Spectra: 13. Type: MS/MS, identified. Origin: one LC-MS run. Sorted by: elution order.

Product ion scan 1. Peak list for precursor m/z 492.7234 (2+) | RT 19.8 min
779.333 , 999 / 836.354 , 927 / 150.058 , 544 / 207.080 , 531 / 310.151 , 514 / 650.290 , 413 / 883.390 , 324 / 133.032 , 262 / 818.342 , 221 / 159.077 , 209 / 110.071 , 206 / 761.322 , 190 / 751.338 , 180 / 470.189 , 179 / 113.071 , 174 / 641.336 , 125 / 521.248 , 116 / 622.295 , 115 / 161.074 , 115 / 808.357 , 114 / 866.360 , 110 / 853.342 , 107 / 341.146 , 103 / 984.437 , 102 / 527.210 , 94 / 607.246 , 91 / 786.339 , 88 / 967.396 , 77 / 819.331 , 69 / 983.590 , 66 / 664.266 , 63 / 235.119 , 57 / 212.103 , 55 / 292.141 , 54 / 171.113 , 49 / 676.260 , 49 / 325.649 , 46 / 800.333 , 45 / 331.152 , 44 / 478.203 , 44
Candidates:
1. TPDSNHNSL	90%
Calculated mass: 983.4308 Da | Explained intensity: 13% | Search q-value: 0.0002 | Source protein: Regulation of nuclear pre-mRNA domain-containing protein 2 (RPRD2, Q5VT52)
Assignments:
779.333 , 999 unknown / 836.354 , 927 unknown / 150.058 , 544 unknown / 207.080 , 531 unknown / 310.151 , 514 unknown / 650.290 , 413 unknown / 883.390 , 324 y8 / 133.032 , 262 unknown / 818.342 , 221 unknown / 159.077 , 209 unknown / 110.071 , 206 Imm-H / 761.322 , 190 unknown / 751.338 , 180 unknown / 470.189 , 179 unknown / 113.071 , 174 unknown / 641.336 , 125 unknown / 521.248 , 116 unknown / 622.295 , 115 unknown / 161.074 , 115 unknown / 808.357 , 114 unknown / 866.360 , 110 y8-NH3 / 853.342 , 107 b8 / 341.146 , 103 unknown / 984.437 , 102 precursor / 527.210 , 94 unknown / 607.246 , 91 unknown / 786.339 , 88 y7 / 967.396 , 77 unknown / 819.331 , 69 unknown / 983.590 , 66 unknown / 664.266 , 63 unknown / 235.119 , 57 unknown / 212.103 , 55 unknown / 292.141 , 54 unknown / 171.113 , 49 a2 / 676.260 , 49 unknown / 325.649 , 46 unknown / 800.333 , 45 unknown / 331.152 , 44 unknown / 478.203 , 44 unknown

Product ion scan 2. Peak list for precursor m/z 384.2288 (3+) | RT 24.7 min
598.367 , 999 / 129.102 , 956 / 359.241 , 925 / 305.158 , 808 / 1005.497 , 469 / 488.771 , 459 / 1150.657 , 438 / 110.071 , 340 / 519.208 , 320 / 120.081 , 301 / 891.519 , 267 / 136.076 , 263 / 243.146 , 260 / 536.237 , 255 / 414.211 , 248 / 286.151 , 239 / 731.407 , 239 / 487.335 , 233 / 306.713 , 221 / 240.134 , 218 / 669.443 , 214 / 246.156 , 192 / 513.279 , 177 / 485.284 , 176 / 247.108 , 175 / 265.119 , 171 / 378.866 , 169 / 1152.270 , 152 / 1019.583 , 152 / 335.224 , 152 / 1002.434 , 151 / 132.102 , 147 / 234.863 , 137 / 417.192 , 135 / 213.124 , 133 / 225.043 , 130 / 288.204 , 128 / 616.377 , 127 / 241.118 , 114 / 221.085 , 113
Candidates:
1. REQVLHKQL	90%
Calculated mass: 1149.6618 Da | Explained intensity: 15% | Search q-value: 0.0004 | Source protein: BRISC complex subunit Abraxas 2 (ABRAXAS2, Q15018)
Assignments:
598.367 , 999 unknown / 129.102 , 956 unknown / 359.241 , 925 unknown / 305.158 , 808 unknown / 1005.497 , 469 unknown / 488.771 , 459 unknown / 1150.657 , 438 unknown / 110.071 , 340 Imm-H / 519.208 , 320 unknown / 120.081 , 301 unknown / 891.519 , 267 b7 / 136.076 , 263 unknown / 243.146 , 260 unknown / 536.237 , 255 unknown / 414.211 , 248 b3 / 286.151 , 239 b2 / 731.407 , 239 unknown / 487.335 , 233 unknown / 306.713 , 221 unknown / 240.134 , 218 unknown / 669.443 , 214 unknown / 246.156 , 192 unknown / 513.279 , 177 b4 / 485.284 , 176 a4 / 247.108 , 175 unknown / 265.119 , 171 unknown / 378.866 , 169 unknown / 1152.270 , 152 unknown / 1019.583 , 152 b8 / 335.224 , 152 unknown / 1002.434 , 151 unknown / 132.102 , 147 y1 / 234.863 , 137 unknown / 417.192 , 135 unknown / 213.124 , 133 unknown / 225.043 , 130 unknown / 288.204 , 128 unknown / 616.377 , 127 unknown / 241.118 , 114 unknown / 221.085 , 113 unknown
Likely also present: KEYDEKARL, charge 3, m/z 384.54; its peaks: y2 288.204, y3 359.241, y4 487.335, b4 536.237, y5 616.377, y6 731.407

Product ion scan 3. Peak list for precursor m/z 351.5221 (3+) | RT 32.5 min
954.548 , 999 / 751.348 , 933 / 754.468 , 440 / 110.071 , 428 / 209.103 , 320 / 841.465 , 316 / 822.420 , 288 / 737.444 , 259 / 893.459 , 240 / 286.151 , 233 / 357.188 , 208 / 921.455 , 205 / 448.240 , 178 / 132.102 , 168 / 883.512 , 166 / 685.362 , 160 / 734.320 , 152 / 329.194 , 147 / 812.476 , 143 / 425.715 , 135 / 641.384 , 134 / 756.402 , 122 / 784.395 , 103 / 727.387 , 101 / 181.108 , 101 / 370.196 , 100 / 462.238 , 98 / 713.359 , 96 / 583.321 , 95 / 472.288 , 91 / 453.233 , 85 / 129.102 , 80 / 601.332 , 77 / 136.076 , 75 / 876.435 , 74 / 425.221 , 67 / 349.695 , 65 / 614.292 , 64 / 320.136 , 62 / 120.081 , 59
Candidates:
1. HAEQERVAL	95%
Calculated mass: 1051.5411 Da | Explained intensity: 36% | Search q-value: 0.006 | Source protein: Centrosomal protein kizuna (KIZ, Q2M2Z5)
Assignments:
954.548 , 999 unknown / 751.348 , 933 b6 / 754.468 , 440 unknown / 110.071 , 428 Imm-H / 209.103 , 320 b2 / 841.465 , 316 unknown / 822.420 , 288 unknown / 737.444 , 259 unknown / 893.459 , 240 a8 / 286.151 , 233 unknown / 357.188 , 208 unknown / 921.455 , 205 b8 / 448.240 , 178 unknown / 132.102 , 168 y1 / 883.512 , 166 unknown / 685.362 , 160 unknown / 734.320 , 152 b6-NH3 / 329.194 , 147 unknown / 812.476 , 143 unknown / 425.715 , 135 b7++ / 641.384 , 134 unknown / 756.402 , 122 unknown / 784.395 , 103 unknown / 727.387 , 101 unknown / 181.108 , 101 a2 / 370.196 , 100 unknown / 462.238 , 98 unknown / 713.359 , 96 unknown / 583.321 , 95 unknown / 472.288 , 91 unknown / 453.233 , 85 unknown / 129.102 , 80 unknown / 601.332 , 77 unknown / 136.076 , 75 unknown / 876.435 , 74 unknown / 425.221 , 67 unknown / 349.695 , 65 y6-NH3++ / 614.292 , 64 unknown / 320.136 , 62 b3-H2O / 120.081 , 59 unknown

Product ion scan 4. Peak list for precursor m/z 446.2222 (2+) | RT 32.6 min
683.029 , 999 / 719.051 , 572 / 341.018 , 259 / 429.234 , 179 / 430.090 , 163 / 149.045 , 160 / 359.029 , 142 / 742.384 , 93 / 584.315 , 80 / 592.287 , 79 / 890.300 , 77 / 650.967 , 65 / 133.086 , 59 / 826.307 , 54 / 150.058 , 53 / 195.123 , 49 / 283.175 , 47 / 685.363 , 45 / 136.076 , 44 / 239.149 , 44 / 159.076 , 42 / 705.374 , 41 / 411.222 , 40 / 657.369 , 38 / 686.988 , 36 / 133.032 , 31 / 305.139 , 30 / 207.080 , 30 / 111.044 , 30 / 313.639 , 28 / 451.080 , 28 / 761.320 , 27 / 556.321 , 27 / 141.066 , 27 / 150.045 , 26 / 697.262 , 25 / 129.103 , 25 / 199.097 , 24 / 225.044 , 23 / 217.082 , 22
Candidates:
1. ADRLQTGM	90%
Calculated mass: 890.4280 Da | Explained intensity: 12% | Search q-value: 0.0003
Assignments:
683.029 , 999 unknown / 719.051 , 572 unknown / 341.018 , 259 unknown / 429.234 , 179 unknown / 430.090 , 163 unknown / 149.045 , 160 unknown / 359.029 , 142 unknown / 742.384 , 93 b7 / 584.315 , 80 b5 / 592.287 , 79 unknown / 890.300 , 77 unknown / 650.967 , 65 unknown / 133.086 , 59 unknown / 826.307 , 54 unknown / 150.058 , 53 y1 / 195.123 , 49 unknown / 283.175 , 47 unknown / 685.363 , 45 b6 / 136.076 , 44 unknown / 239.149 , 44 unknown / 159.076 , 42 a2 / 705.374 , 41 y6 / 411.222 , 40 unknown / 657.369 , 38 a6 / 686.988 , 36 unknown / 133.032 , 31 unknown / 305.139 , 30 unknown / 207.080 , 30 y2 / 111.044 , 30 unknown / 313.639 , 28 unknown / 451.080 , 28 unknown / 761.320 , 27 unknown / 556.321 , 27 a5 / 141.066 , 27 unknown / 150.045 , 26 unknown / 697.262 , 25 unknown / 129.103 , 25 unknown / 199.097 , 24 unknown / 225.044 , 23 unknown / 217.082 , 22 unknown

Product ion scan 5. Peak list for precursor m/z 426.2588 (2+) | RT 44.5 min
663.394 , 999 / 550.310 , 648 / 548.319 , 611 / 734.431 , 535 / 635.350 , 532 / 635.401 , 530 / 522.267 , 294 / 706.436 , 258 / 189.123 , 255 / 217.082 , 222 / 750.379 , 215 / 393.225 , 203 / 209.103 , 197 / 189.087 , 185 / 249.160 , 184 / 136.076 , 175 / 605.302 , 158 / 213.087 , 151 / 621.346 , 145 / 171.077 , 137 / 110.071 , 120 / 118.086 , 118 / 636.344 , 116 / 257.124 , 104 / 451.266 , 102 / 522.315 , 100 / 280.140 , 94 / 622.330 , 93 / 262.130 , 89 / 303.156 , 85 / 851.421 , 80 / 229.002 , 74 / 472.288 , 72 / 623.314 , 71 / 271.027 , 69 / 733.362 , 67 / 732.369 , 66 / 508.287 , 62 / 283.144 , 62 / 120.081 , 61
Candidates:
1. GPRPAAIAV	90%
Calculated mass: 850.5025 Da | Explained intensity: 41% | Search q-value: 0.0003 | Source protein: Solute carrier family 2, facilitated glucose transporter member 1 (SLC2A1, P11166)
Assignments:
663.394 , 999 b7 / 550.310 , 648 b6 / 548.319 , 611 unknown / 734.431 , 535 b8 / 635.350 , 532 unknown / 635.401 , 530 a7 / 522.267 , 294 unknown / 706.436 , 258 a8 / 189.123 , 255 y2 / 217.082 , 222 unknown / 750.379 , 215 unknown / 393.225 , 203 unknown / 209.103 , 197 unknown / 189.087 , 185 unknown / 249.160 , 184 unknown / 136.076 , 175 unknown / 605.302 , 158 unknown / 213.087 , 151 unknown / 621.346 , 145 unknown / 171.077 , 137 unknown / 110.071 , 120 unknown / 118.086 , 118 y1 / 636.344 , 116 unknown / 257.124 , 104 unknown / 451.266 , 102 unknown / 522.315 , 100 a6 / 280.140 , 94 unknown / 622.330 , 93 unknown / 262.130 , 89 unknown / 303.156 , 85 unknown / 851.421 , 80 unknown / 229.002 , 74 unknown / 472.288 , 72 unknown / 623.314 , 71 unknown / 271.027 , 69 unknown / 733.362 , 67 unknown / 732.369 , 66 unknown / 508.287 , 62 unknown / 283.144 , 62 unknown / 120.081 , 61 unknown

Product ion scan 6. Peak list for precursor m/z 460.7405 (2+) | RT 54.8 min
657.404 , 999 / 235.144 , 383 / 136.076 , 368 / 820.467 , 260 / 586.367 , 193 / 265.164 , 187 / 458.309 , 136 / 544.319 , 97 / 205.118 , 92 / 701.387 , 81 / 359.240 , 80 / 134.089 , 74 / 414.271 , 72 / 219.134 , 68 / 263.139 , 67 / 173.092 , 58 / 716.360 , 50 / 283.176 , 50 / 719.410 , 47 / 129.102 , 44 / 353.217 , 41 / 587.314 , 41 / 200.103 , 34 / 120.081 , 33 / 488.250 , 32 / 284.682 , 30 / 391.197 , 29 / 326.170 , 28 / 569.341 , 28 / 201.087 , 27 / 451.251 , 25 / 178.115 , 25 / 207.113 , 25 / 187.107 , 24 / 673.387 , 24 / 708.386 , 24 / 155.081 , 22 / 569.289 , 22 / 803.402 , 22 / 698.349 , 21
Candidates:
1. KDFPVESV	90%
Calculated mass: 919.4651 Da | Explained intensity: 8% | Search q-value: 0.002 | Source protein: Pinin (PNN, Q9H307)
Assignments:
657.404 , 999 unknown / 235.144 , 383 unknown / 136.076 , 368 unknown / 820.467 , 260 unknown / 586.367 , 193 unknown / 265.164 , 187 unknown / 458.309 , 136 unknown / 544.319 , 97 unknown / 205.118 , 92 y2 / 701.387 , 81 unknown / 359.240 , 80 unknown / 134.089 , 74 unknown / 414.271 , 72 unknown / 219.134 , 68 unknown / 263.139 , 67 unknown / 173.092 , 58 unknown / 716.360 , 50 b6 / 283.176 , 50 unknown / 719.410 , 47 unknown / 129.102 , 44 unknown / 353.217 , 41 unknown / 587.314 , 41 b5 / 200.103 , 34 unknown / 120.081 , 33 Imm-F / 488.250 , 32 b4 / 284.682 , 30 unknown / 391.197 , 29 b3 / 326.170 , 28 unknown / 569.341 , 28 unknown / 201.087 , 27 unknown / 451.251 , 25 unknown / 178.115 , 25 unknown / 207.113 , 25 unknown / 187.107 , 24 y2-H2O / 673.387 , 24 unknown / 708.386 , 24 unknown / 155.081 , 22 unknown / 569.289 , 22 unknown / 803.402 , 22 unknown / 698.349 , 21 b6-H2O

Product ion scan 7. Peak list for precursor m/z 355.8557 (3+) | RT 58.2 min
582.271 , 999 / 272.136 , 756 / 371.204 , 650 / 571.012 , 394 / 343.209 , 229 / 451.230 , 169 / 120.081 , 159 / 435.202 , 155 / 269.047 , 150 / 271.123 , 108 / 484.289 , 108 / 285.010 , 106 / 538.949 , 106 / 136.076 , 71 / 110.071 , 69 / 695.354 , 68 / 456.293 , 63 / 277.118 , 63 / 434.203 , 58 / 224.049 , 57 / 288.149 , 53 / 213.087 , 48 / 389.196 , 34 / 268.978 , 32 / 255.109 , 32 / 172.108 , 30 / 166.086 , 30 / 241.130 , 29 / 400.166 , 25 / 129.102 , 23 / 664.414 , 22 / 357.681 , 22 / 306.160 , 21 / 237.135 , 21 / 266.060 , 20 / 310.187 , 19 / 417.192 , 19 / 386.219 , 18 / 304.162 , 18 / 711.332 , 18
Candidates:
1. RDVIMREF	99%
Calculated mass: 1064.5437 Da | Explained intensity: 68% | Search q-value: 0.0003
Assignments:
582.271 , 999 y4 / 272.136 , 756 b2 / 371.204 , 650 b3 / 571.012 , 394 unknown / 343.209 , 229 a3 / 451.230 , 169 y3 / 120.081 , 159 Imm-F / 435.202 , 155 unknown / 269.047 , 150 unknown / 271.123 , 108 unknown / 484.289 , 108 b4 / 285.010 , 106 unknown / 538.949 , 106 unknown / 136.076 , 71 unknown / 110.071 , 69 unknown / 695.354 , 68 y5 / 456.293 , 63 a4 / 277.118 , 63 y2-H2O / 434.203 , 58 y3-NH3 / 224.049 , 57 unknown / 288.149 , 53 int(MR) / 213.087 , 48 unknown / 389.196 , 34 unknown / 268.978 , 32 unknown / 255.109 , 32 b2-NH3 / 172.108 , 30 unknown / 166.086 , 30 y1 / 241.130 , 29 unknown / 400.166 , 25 unknown / 129.102 , 23 unknown / 664.414 , 22 unknown / 357.681 , 22 unknown / 306.160 , 21 unknown / 237.135 , 21 unknown / 266.060 , 20 unknown / 310.187 , 19 unknown / 417.192 , 19 int(MRE) / 386.219 , 18 b6++ / 304.162 , 18 unknown / 711.332 , 18 unknown

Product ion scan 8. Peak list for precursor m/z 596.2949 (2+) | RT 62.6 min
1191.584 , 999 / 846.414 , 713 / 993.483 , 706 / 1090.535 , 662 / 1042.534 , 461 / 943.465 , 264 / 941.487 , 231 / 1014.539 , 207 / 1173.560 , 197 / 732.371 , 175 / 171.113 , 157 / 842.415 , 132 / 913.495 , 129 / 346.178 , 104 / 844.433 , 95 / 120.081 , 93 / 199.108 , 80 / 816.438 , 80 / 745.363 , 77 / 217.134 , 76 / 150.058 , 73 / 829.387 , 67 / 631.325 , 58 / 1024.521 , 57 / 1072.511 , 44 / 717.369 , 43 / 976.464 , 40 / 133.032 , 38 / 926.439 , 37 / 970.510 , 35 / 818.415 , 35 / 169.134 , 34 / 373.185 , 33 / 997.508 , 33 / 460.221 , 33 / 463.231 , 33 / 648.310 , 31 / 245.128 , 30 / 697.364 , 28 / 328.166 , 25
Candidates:
1. TPFNTREPVM	99%
Calculated mass: 1190.5754 Da | Explained intensity: 82% | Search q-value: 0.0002 | Source protein: HLA class II histocompatibility antigen, DM beta chain (HLA-DMB, P28068)
Assignments:
1191.584 , 999 precursor / 846.414 , 713 b7 / 993.483 , 706 y8 / 1090.535 , 662 y9 / 1042.534 , 461 b9 / 943.465 , 264 b8 / 941.487 , 231 unknown / 1014.539 , 207 a9 / 1173.560 , 197 unknown / 732.371 , 175 y6 / 171.113 , 157 a2 / 842.415 , 132 unknown / 913.495 , 129 unknown / 346.178 , 104 b3 / 844.433 , 95 unknown / 120.081 , 93 Imm-F / 199.108 , 80 b2 / 816.438 , 80 unknown / 745.363 , 77 int(PFNTRE) / 217.134 , 76 int(PF-CO) / 150.058 , 73 y1 / 829.387 , 67 b7-NH3 / 631.325 , 58 y5 / 1024.521 , 57 b9-H2O / 1072.511 , 44 unknown / 717.369 , 43 b6 / 976.464 , 40 y8-NH3 / 133.032 , 38 unknown / 926.439 , 37 b8-NH3 / 970.510 , 35 unknown / 818.415 , 35 a7 / 169.134 , 34 unknown / 373.185 , 33 unknown / 997.508 , 33 unknown / 460.221 , 33 b4 / 463.231 , 33 b8-H2O++ / 648.310 , 31 unknown / 245.128 , 30 int(PF) / 697.364 , 28 unknown / 328.166 , 25 b3-H2O

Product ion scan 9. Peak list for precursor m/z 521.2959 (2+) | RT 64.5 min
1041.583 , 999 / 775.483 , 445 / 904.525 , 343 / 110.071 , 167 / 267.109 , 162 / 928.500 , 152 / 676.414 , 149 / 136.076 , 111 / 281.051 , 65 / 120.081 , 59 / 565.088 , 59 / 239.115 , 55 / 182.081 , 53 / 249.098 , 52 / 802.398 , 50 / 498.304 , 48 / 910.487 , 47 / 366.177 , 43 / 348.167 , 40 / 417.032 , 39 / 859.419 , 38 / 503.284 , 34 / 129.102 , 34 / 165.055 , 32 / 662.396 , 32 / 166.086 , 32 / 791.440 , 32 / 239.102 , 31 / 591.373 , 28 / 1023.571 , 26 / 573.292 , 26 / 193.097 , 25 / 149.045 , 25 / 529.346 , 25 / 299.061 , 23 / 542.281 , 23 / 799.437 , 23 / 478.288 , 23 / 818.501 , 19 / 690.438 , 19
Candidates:
1. HEVFLQRL	99%
Calculated mass: 1040.5767 Da | Explained intensity: 70% | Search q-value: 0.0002
Assignments:
1041.583 , 999 precursor / 775.483 , 445 y6 / 904.525 , 343 y7 / 110.071 , 167 Imm-H / 267.109 , 162 b2 / 928.500 , 152 unknown / 676.414 , 149 y5 / 136.076 , 111 unknown / 281.051 , 65 unknown / 120.081 , 59 Imm-F / 565.088 , 59 unknown / 239.115 , 55 a2 / 182.081 , 53 unknown / 249.098 , 52 b2-H2O / 802.398 , 50 unknown / 498.304 , 48 unknown / 910.487 , 47 b7 / 366.177 , 43 b3 / 348.167 , 40 b3-H2O / 417.032 , 39 unknown / 859.419 , 38 unknown / 503.284 , 34 unknown / 129.102 , 34 unknown / 165.055 , 32 unknown / 662.396 , 32 unknown / 166.086 , 32 unknown / 791.440 , 32 unknown / 239.102 , 31 unknown / 591.373 , 28 unknown / 1023.571 , 26 unknown / 573.292 , 26 unknown / 193.097 , 25 unknown / 149.045 , 25 unknown / 529.346 , 25 y4 / 299.061 , 23 unknown / 542.281 , 23 unknown / 799.437 , 23 unknown / 478.288 , 23 unknown / 818.501 , 19 unknown / 690.438 , 19 unknown

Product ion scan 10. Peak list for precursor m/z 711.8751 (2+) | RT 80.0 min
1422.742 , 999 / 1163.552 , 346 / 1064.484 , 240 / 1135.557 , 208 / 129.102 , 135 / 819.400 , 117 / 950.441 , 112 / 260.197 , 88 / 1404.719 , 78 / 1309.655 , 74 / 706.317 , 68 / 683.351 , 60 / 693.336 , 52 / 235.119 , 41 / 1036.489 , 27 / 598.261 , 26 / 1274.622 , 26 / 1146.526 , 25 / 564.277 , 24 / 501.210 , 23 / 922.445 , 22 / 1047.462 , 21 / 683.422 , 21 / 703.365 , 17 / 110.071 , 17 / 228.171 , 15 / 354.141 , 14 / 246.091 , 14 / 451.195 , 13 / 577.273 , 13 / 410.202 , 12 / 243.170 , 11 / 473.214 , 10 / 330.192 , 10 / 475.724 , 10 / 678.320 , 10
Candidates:
1. REYQELMNVKL	99%
Calculated mass: 1421.7337 Da | Explained intensity: 79% | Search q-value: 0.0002 | Source protein: Keratin, type II cytoskeletal 8 (KRT8, P05787)
Assignments:
1422.742 , 999 precursor / 1163.552 , 346 b9 / 1064.484 , 240 b8 / 1135.557 , 208 a9 / 129.102 , 135 unknown / 819.400 , 117 b6 / 950.441 , 112 b7 / 260.197 , 88 y2 / 1404.719 , 78 unknown / 1309.655 , 74 unknown / 706.317 , 68 b5 / 683.351 , 60 unknown / 693.336 , 52 unknown / 235.119 , 41 unknown / 1036.489 , 27 a8 / 598.261 , 26 unknown / 1274.622 , 26 b10-NH3 / 1146.526 , 25 b9-NH3 / 564.277 , 24 unknown / 501.210 , 23 unknown / 922.445 , 22 a7 / 1047.462 , 21 b8-NH3 / 683.422 , 21 unknown / 703.365 , 17 precursor-NH3++ / 110.071 , 17 unknown / 228.171 , 15 unknown / 354.141 , 14 unknown / 246.091 , 14 unknown / 451.195 , 13 unknown / 577.273 , 13 b4 / 410.202 , 12 b6++ / 243.170 , 11 y2-NH3 / 473.214 , 10 unknown / 330.192 , 10 unknown / 475.724 , 10 b7++ / 678.320 , 10 a5

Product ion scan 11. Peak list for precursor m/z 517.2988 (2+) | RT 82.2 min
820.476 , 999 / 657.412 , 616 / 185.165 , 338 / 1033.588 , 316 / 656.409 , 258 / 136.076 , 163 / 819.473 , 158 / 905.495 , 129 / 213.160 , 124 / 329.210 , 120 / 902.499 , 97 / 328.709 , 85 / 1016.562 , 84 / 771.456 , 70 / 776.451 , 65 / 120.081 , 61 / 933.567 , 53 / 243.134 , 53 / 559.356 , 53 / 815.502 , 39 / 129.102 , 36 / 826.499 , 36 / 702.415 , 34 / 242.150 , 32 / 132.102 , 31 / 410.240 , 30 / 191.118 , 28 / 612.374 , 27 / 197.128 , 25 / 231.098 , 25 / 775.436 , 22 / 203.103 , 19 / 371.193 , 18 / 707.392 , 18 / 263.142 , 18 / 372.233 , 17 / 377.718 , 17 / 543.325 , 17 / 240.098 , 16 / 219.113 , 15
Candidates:
1. KEMRILML	90%
Calculated mass: 1032.5824 Da | Explained intensity: 17% | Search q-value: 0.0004 | Source protein: ADP-ribosylation factor 6 (ARF6, P62330)
Assignments:
820.476 , 999 unknown / 657.412 , 616 unknown / 185.165 , 338 unknown / 1033.588 , 316 precursor / 656.409 , 258 unknown / 136.076 , 163 unknown / 819.473 , 158 unknown / 905.495 , 129 y7 / 213.160 , 124 unknown / 329.210 , 120 unknown / 902.499 , 97 b7 / 328.709 , 85 unknown / 1016.562 , 84 unknown / 771.456 , 70 b6 / 776.451 , 65 y6 / 120.081 , 61 unknown / 933.567 , 53 unknown / 243.134 , 53 unknown / 559.356 , 53 unknown / 815.502 , 39 unknown / 129.102 , 36 unknown / 826.499 , 36 unknown / 702.415 , 34 unknown / 242.150 , 32 unknown / 132.102 , 31 y1 / 410.240 , 30 unknown / 191.118 , 28 unknown / 612.374 , 27 unknown / 197.128 , 25 unknown / 231.098 , 25 unknown / 775.436 , 22 unknown / 203.103 , 19 unknown / 371.193 , 18 unknown / 707.392 , 18 unknown / 263.142 , 18 y2 / 372.233 , 17 unknown / 377.718 , 17 b6-NH3++ / 543.325 , 17 unknown / 240.098 , 16 unknown / 219.113 , 15 unknown

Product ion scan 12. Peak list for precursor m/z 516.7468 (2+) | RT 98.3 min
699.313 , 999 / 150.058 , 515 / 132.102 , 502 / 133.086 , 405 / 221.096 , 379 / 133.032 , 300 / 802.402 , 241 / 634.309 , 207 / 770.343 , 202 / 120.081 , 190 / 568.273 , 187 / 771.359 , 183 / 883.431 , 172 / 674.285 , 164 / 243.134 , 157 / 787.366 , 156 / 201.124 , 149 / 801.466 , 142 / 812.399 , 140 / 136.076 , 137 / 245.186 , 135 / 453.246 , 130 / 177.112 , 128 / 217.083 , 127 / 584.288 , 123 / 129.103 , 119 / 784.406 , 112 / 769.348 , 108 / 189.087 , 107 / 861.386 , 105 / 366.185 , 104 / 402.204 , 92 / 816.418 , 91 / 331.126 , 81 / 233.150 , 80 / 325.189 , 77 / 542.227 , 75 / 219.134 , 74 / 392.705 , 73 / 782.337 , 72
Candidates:
1. MPNLQDIAM	99%
Calculated mass: 1031.4780 Da | Explained intensity: 40% | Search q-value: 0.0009 | Source protein: DENN domain-containing protein 3 (DENND3, A2RUS2)
Assignments:
699.313 , 999 b6 / 150.058 , 515 y1 / 132.102 , 502 unknown / 133.086 , 405 unknown / 221.096 , 379 y2 / 133.032 , 300 unknown / 802.402 , 241 unknown / 634.309 , 207 unknown / 770.343 , 202 unknown / 120.081 , 190 unknown / 568.273 , 187 int(PNLQD) / 771.359 , 183 unknown / 883.431 , 172 b8 / 674.285 , 164 unknown / 243.134 , 157 unknown / 787.366 , 156 y7-NH3 / 201.124 , 149 unknown / 801.466 , 142 unknown / 812.399 , 140 b7 / 136.076 , 137 unknown / 245.186 , 135 unknown / 453.246 , 130 int(PNLQ) / 177.112 , 128 unknown / 217.083 , 127 unknown / 584.288 , 123 b5 / 129.103 , 119 unknown / 784.406 , 112 a7 / 769.348 , 108 unknown / 189.087 , 107 unknown / 861.386 , 105 unknown / 366.185 , 104 unknown / 402.204 , 92 unknown / 816.418 , 91 unknown / 331.126 , 81 unknown / 233.150 , 80 unknown / 325.189 , 77 int(PNL) / 542.227 , 75 unknown / 219.134 , 74 unknown / 392.705 , 73 unknown / 782.337 , 72 unknown

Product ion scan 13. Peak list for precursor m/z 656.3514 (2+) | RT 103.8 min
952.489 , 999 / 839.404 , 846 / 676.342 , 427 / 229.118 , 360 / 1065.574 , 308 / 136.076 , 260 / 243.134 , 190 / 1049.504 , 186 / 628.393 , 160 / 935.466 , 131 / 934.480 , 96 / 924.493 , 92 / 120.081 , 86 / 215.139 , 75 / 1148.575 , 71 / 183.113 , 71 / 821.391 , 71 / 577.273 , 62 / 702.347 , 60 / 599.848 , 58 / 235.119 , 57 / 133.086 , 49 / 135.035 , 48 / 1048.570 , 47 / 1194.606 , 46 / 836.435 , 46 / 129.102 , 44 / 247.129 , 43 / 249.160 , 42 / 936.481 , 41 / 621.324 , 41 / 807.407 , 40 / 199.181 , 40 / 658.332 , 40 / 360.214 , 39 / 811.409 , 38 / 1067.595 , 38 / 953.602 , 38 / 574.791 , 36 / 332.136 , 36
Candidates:
1. HPDINVYIIEV	99%
Calculated mass: 1310.6871 Da | Explained intensity: 78% | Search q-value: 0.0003 | Source protein: Versican core protein (VCAN, P13611)
Assignments:
952.489 , 999 b8 / 839.404 , 846 b7 / 676.342 , 427 b6 / 229.118 , 360 y2-H2O / 1065.574 , 308 b9 / 136.076 , 260 Imm-Y / 243.134 , 190 int(IE) / 1049.504 , 186 unknown / 628.393 , 160 unknown / 935.466 , 131 b8-NH3 / 934.480 , 96 b8-H2O / 924.493 , 92 a8 / 120.081 , 86 unknown / 215.139 , 75 int(IE-CO) / 1148.575 , 71 unknown / 183.113 , 71 unknown / 821.391 , 71 b7-H2O / 577.273 , 62 b5 / 702.347 , 60 int(PDINVY) / 599.848 , 58 unknown / 235.119 , 57 b2 / 133.086 , 49 unknown / 135.035 , 48 unknown / 1048.570 , 47 unknown / 1194.606 , 46 b10 / 836.435 , 46 unknown / 129.102 , 44 unknown / 247.129 , 43 y2 / 249.160 , 42 unknown / 936.481 , 41 unknown / 621.324 , 41 unknown / 807.407 , 40 unknown / 199.181 , 40 unknown / 658.332 , 40 b6-H2O / 360.214 , 39 y3 / 811.409 , 38 a7 / 1067.595 , 38 unknown / 953.602 , 38 unknown / 574.791 , 36 unknown / 332.136 , 36 b3-H2O
Likely also present: KYITDWQNVF, charge 2, m/z 657.33; its peaks: b5 621.324, b6 807.407, b8 1049.504, b9 1148.575

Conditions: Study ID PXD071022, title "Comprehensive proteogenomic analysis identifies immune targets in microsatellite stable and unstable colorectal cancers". The origin of the sample is Homo sapiens. HLA class I immunopeptidomics of primary colorectal tumours was combined with matched RNA-seq. The aim was to find tumour-associated and aberrantly expressed tumour-specific antigens, and to test whether microsatellite-stable tumours are antigen poor compared with microsatellite-unstable ones. Each tumour gave one immunoprecipitation, injected twice. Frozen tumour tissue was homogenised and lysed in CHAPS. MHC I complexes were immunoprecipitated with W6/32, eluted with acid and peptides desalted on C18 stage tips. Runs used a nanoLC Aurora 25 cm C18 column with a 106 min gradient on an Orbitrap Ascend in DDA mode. Sample conditions: material: primary tumor tissue (large intestine); clinical group: colorectal adenocarcinoma; extract: HLA class I peptides (W6/32 immunoprecipitation). No protease was used to prepare these peptides. The mass spectrometer was Orbitrap Ascend.